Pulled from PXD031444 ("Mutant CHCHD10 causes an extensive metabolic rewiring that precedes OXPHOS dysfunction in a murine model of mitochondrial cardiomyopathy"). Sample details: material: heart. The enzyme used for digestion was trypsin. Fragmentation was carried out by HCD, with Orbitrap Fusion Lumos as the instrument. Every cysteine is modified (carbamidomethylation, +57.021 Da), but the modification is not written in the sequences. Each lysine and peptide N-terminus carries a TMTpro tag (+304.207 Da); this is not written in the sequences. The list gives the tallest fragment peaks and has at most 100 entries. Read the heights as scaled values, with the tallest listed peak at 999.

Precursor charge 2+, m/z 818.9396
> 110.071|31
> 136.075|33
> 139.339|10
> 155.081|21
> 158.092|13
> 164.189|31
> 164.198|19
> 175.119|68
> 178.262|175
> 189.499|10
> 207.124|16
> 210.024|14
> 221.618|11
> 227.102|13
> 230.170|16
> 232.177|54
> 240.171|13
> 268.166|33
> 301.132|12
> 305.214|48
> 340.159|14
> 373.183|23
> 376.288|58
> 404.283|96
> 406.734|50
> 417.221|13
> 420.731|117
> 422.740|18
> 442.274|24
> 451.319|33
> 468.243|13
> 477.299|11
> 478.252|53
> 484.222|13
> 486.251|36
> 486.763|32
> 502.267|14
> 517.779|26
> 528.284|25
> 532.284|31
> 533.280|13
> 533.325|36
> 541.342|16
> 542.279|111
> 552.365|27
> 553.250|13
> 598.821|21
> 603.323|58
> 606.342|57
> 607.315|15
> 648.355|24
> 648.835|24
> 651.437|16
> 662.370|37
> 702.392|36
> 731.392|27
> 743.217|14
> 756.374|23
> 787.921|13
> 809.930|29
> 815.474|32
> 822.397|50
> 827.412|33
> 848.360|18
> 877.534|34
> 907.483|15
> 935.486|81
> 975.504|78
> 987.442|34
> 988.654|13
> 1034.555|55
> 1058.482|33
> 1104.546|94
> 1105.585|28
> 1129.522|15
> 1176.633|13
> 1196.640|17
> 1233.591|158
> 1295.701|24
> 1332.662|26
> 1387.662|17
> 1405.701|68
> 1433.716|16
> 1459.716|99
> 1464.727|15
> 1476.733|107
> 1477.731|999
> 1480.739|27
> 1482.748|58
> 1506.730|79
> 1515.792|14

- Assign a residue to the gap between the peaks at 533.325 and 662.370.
  They sit 129.045 apart, and that matches glutamate (E) (residue mass 129.043).

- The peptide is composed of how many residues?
  It contains 13 residues.

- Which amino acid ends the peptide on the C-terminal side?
  Arginine [R].

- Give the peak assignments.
  y1 = 175.119; y6 = 532.284; y7 = 603.323; y8 = 702.392; y9 = 815.474; y10 = 975.504; y11 = 1104.546; y12 = 1233.591; b1 = 404.283; b2 = 533.325; b3 = 662.370; b4 = 822.397; b5 = 935.486; b6 = 1034.555; b7 = 1105.585; b8 = 1176.633; y1-NH3 = 158.092; y4-NH3 = 373.183; a1 = 376.288; a5 = 907.483; parent-H2O++ = 809.930; whole tag = 305.214

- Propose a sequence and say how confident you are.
  VEECLVAAAGGTR, probability 0.99

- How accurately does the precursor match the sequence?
  theoretical_mz=818.9360; error=+4.4 ppm.